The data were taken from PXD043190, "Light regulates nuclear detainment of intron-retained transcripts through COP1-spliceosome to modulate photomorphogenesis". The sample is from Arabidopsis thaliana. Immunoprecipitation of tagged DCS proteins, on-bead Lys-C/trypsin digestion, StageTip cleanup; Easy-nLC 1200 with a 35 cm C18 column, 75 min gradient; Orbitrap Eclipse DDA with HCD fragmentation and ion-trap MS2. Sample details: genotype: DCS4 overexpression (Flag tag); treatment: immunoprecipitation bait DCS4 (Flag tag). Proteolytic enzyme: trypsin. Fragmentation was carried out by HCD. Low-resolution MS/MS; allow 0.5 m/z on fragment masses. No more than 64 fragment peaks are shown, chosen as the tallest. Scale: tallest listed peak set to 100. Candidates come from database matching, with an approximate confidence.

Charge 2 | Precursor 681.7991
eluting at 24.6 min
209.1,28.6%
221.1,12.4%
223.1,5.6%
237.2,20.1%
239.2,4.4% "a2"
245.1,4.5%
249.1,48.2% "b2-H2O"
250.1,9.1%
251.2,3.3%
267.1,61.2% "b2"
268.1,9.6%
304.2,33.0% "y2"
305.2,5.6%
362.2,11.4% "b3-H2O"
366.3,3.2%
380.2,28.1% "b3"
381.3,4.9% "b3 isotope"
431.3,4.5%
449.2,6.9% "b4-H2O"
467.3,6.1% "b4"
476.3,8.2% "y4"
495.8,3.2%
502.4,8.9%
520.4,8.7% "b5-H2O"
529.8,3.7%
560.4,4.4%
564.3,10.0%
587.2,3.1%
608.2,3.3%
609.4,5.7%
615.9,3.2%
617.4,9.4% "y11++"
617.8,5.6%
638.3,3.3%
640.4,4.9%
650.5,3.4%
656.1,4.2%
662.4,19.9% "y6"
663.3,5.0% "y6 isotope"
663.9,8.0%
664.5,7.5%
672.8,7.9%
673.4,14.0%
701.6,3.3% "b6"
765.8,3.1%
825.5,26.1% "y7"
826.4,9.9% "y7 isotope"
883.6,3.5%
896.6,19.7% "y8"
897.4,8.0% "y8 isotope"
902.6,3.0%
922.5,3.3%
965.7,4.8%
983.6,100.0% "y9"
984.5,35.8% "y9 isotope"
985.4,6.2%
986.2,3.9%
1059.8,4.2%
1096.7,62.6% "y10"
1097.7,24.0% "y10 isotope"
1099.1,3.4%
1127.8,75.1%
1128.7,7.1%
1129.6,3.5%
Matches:
* EHISAYGEGN[Deamidated]ER - 98%
PTMs: deamidation on N10; Formula: C56H83N17O23; Calculated mass: 1361.5848 Da; Error: -0.8 ppm; Share of listed intensity explained: 62%; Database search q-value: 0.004; Measured neutral mass: 1361.584 Da; Order not fixed by the main ion series: G7-E8, G9-N10, E11-R12